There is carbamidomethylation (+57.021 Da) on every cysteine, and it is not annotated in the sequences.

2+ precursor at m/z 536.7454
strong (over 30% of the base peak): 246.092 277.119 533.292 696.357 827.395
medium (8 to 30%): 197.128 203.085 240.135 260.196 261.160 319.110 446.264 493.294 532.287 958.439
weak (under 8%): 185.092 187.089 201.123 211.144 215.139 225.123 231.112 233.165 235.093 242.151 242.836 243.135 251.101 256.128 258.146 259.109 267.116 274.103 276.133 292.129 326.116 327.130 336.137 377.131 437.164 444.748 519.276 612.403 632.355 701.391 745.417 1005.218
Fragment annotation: 215.139 (internal-EL-28), 225.123 (internal-EL-18), 243.135 (internal-EL), 246.092 (b_2), 251.101 (internal-YS), 258.146 (y_5-18^2+), 260.196 (y_2), 274.103 (internal-SGE), 377.131 (b_3), 437.164 (internal-YSGE), 446.264 (y_4), 533.292 (y_5), 696.357 (y_6), 827.395 (y_7), 958.439 (y_8)
Top candidate: [+43.0058]-AMMYSGELK (99%)
Mods: carbamylation on the N-terminus; Molecular formula: C45H73N11O15S2; Calculated monoisotopic mass: 1071.4729 Da; Precursor error: +3.1 ppm; Bonds covered: 6 of 8; Residues whose order the peaks leave open: G6-E7, L8-K9

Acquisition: organism=Homo sapiens. Experimental condition: run type: fraction series; material: cell lysate tryptic digest; method: 2D SCX-RP UHPLC-MS/MS, long gradients; fraction: SCX flow-through. enzyme=trypsin. These are HCD spectra.